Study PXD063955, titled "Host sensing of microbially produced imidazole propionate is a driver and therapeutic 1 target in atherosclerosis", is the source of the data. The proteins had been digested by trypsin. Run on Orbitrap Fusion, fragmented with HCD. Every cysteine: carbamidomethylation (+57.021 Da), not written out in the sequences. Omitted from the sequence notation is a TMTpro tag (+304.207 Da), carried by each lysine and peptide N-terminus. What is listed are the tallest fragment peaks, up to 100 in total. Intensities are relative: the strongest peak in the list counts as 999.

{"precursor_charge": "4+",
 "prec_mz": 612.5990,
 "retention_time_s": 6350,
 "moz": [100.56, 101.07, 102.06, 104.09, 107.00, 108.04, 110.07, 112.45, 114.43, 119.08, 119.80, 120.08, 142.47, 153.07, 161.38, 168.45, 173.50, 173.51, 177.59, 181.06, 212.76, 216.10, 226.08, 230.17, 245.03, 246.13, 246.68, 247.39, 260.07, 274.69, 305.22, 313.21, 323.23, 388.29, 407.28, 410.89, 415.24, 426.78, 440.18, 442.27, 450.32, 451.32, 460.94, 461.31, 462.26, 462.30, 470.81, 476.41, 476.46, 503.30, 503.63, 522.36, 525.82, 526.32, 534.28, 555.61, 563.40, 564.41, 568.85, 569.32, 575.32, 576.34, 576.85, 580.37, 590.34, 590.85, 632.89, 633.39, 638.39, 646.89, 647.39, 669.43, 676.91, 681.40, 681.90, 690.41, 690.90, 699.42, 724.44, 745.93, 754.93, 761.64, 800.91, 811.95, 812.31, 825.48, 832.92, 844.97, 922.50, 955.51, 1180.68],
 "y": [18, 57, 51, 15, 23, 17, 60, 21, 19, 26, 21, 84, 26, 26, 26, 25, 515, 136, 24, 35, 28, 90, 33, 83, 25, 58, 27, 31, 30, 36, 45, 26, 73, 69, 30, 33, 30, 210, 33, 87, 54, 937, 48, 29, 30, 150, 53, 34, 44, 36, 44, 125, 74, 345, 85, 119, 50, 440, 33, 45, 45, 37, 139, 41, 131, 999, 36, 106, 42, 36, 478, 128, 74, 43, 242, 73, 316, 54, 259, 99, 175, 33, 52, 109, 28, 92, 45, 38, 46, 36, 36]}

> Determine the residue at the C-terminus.
That is lysine (K).

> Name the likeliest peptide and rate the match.
#1 KDAQELSQNTCIK 0.99

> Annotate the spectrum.
Q immonium: 101.07
E immonium: 102.06
int. SQ: 216.10
tag ion: 305.22
b(2)++: 426.78
y(1): 451.32
b(3)++: 462.30
b(4)++: 526.32
y(2): 564.41
b(5)++: 590.85
b(6)-H2O++: 638.39
b(6)++: 647.39
b(7)-H2O++: 681.90
b(7)++: 690.90
y(3): 724.44
b(8)-H2O++: 745.93
b(8)++: 754.93
b(9)++: 811.95
y(4): 825.48
y(5)-NH3: 922.50
b(5): 1180.68